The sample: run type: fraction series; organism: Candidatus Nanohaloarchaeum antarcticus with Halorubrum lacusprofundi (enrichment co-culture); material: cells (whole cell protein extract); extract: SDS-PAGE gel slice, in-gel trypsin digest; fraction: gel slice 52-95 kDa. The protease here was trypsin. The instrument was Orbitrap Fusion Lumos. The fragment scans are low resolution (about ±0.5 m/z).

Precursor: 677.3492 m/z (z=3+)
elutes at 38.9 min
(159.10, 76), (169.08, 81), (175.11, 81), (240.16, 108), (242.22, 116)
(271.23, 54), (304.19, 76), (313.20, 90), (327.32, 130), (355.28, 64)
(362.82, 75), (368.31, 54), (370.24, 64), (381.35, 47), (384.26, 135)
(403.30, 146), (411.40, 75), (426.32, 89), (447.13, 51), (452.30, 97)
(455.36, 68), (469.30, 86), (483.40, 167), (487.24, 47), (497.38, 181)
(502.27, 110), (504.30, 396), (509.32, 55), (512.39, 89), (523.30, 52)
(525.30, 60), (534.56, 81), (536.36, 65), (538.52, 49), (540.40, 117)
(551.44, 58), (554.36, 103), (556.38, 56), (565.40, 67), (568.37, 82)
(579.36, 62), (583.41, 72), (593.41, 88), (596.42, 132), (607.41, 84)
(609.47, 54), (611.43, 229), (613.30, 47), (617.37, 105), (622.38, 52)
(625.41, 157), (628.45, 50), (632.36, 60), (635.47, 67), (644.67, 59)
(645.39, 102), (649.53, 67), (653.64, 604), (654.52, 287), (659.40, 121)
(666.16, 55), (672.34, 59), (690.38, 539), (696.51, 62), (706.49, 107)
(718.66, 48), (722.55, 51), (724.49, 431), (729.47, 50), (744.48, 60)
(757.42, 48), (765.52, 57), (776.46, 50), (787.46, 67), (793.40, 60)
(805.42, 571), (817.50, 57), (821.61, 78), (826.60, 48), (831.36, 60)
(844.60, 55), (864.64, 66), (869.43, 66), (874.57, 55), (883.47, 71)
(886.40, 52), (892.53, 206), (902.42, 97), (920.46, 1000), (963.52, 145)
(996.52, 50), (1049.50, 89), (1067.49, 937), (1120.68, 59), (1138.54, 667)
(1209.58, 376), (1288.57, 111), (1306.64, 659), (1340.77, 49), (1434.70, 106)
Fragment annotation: 175.11 (y1) | 304.19 (y2) | 403.30 (y3) | 504.30 (y4) | 690.38 (y5) | 805.42 (y6) | 920.46 (y7) | 1067.49 (y8) | 534.56 (y8++) | 1138.54 (y9) | 1209.58 (y10) | 1306.64 (y11) | 653.64 (y11++) | 1434.70 (y13) | 242.22 (b3) | 355.28 (b4) | 426.32 (b5) | 497.38 (b6) | 596.42 (b7) | 724.49 (b9) | 821.61 (b10) | 411.40 (b10++) | 892.53 (b11) | 963.52 (b12) | 1340.77 (b15) | 487.24 (y4-NH3) | 672.34 (y5-H2O) | 787.46 (y6-H2O) | 902.42 (y7-H2O) | 1049.50 (y8-H2O) | 635.47 (b8-H2O) | 706.49 (b9-H2O) | 874.57 (b11-H2O) | 568.37 (a7) | 625.41 (a8) | 696.51 (a9) | 327.32 (a4 or b8++) | 159.10 (Imm-W)
Potential peptides:
1. IGALAAVGAPAAFDDWTVER - 99%
PTMs: none; Calculated mass: 2029.0269 Da; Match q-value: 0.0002; Observed mass: 2029.026 Da; Residues whose order the peaks leave open: I1-A3, G8-A9